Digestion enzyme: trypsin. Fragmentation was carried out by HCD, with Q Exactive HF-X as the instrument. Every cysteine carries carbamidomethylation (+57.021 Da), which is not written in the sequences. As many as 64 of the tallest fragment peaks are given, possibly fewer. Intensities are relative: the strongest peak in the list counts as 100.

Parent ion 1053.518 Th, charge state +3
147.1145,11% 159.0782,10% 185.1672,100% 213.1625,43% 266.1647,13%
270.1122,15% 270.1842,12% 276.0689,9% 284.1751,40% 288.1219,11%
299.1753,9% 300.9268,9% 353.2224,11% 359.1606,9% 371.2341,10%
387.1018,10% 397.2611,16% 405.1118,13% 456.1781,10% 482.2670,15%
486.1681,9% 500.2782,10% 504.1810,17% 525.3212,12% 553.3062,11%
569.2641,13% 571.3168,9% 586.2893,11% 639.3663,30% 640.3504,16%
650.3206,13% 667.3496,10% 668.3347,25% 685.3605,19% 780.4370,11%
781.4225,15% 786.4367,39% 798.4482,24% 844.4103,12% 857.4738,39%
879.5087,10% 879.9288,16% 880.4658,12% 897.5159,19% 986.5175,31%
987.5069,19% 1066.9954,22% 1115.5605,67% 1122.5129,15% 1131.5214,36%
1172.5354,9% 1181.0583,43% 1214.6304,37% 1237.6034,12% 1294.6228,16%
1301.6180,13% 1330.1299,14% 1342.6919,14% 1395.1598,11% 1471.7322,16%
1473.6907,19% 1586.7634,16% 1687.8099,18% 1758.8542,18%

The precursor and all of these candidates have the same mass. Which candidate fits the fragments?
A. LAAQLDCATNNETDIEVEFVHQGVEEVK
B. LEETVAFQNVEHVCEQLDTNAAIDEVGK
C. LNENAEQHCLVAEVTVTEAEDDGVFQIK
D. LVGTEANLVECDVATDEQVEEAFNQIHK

LVGTEANLVECDVATDEQVEEAFNQIHK, option D. Match counts for b and y ions: 2 for A, 1 for B, 1 for C and 33 for D.

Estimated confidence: 0.99
Matched peaks:
- 147.1145: y1
- 159.0782: int. GT
- 185.1672: a2
- 213.1625: b2
- 266.1647: y2-18
- 270.1122: int. GTE-18
- 270.1842: b3
- 276.0689: int. CD
- 284.1751: y2
- 288.1219: int. GTE
- 299.1753: int. ANL
- 353.2224: b4-18
- 359.1606: int. GTEA
- 371.2341: b4
- 387.1018: int. ECD-18
- 397.2611: y3
- 405.1118: int. ECD
- 482.2670: b5-18
- 500.2782: b5
- 504.1810: int. VECD
- 525.3212: y4
- 553.3062: b6-18
- 571.3168: b6
- 639.3663: y5
- 667.3496: b7-18
- 668.3347: b7-17
- 685.3605: b7
- 780.4370: b8-18
- 781.4225: b8-17
- 786.4367: y6
- 798.4482: b8
- 844.4103: y14(2+)
- 857.4738: y7
- 879.5087: b9-18
- 879.9288: y15(2+)
- 897.5159: b9
- 986.5175: y8
- 1066.9954: y18(2+)
- 1115.5605: y9
- 1122.5129: y19-18(2+)
- 1131.5214: y19(2+)
- 1172.5354: y20-17(2+)
- 1181.0583: y20(2+)
- 1214.6304: y10
- 1237.6034: y21(2+)
- 1294.6228: y22(2+)
- 1301.6180: b12
- 1330.1299: y23(2+)
- 1342.6919: y11
- 1471.7322: b14
- 1473.6907: y26(2+)
- 1586.7634: y13
- 1687.8099: b16
- 1758.8542: y15